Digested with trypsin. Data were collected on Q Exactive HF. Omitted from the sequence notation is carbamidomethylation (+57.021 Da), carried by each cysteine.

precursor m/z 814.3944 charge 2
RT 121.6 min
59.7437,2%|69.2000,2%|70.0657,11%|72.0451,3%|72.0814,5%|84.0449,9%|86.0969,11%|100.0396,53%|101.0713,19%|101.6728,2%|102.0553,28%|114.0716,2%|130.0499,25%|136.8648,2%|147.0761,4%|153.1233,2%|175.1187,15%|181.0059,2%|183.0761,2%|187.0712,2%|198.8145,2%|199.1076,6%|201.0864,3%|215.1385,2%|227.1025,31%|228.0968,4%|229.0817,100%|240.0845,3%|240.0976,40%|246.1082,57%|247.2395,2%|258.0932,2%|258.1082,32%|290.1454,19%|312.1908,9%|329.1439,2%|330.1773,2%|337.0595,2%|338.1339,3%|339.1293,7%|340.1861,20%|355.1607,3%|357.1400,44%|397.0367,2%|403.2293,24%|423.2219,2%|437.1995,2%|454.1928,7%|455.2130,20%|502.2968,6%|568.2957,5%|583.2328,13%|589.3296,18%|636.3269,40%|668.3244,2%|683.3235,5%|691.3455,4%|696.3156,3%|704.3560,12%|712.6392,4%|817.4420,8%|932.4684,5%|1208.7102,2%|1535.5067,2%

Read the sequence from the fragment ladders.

Precursor at m/z 814.3944 and 2+, hence neutral mass 1626.774 Da.

y ions read from the C-terminal end; the starting point is water plus a proton (19.018):
y1 175.1187: +156.1009 = R
y2 290.1454: +115.0267 = D
y3 403.2293: +113.0839 = L/I
y4 502.2968: +99.0675 = V
y5 589.3296: +87.0328 = S
y6 704.3560: +115.0264 = D
y7 817.4420: +113.0860 = L/I
y8 932.4684: +115.0264 = D
Between the last y ion and the whole peptide (MH+): 695.31 = residues not identified by this step

Reading the b ions from the N-terminus, with a proton (1.007) as the start:
b1 100.0396: +99.0323 = G with the terminal +42.01
b2 229.0817: +129.0421 = E
b3 357.1400: +128.0583 = Q
b4 454.1928: +97.0528 = P
b5 583.2328: +129.0400 = E
b6 696.3156: +113.0828 = L/I

Sequence matched: [+42.0106]-GEQPEIDLDSVIDR (theoretical mass 1626.774 Da). These steps cannot tell L from I.

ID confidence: high, 99%
Explained peaks:
y1	175.1187
y2	290.1454
y3	403.2293
y4	502.2968
y5	589.3296
y6	704.3560
y7	817.4420
y8	932.4684
y11++	636.3269
b1	100.0396
b2	229.0817
b3	357.1400
b4	454.1928
b5	583.2328
b6	696.3156
y12-H2O++	691.3455
b3-H2O	339.1293
a1	72.0451
a2	201.0864
a3	329.1439
a6	668.3244
internal PE-CO	199.1076
internal PE	227.1025
internal EQ-H2O	240.0976
internal EQ	258.1082
internal PEI	340.1861
internal EQP	355.1607
internal PEID	455.2130
internal PEIDL	568.2957
internal PEIDLD	683.3235
imm P	70.0657
imm V	72.0814
imm E-H2O	84.0449
imm L/I	86.0969
imm Q	101.0713
imm E	102.0553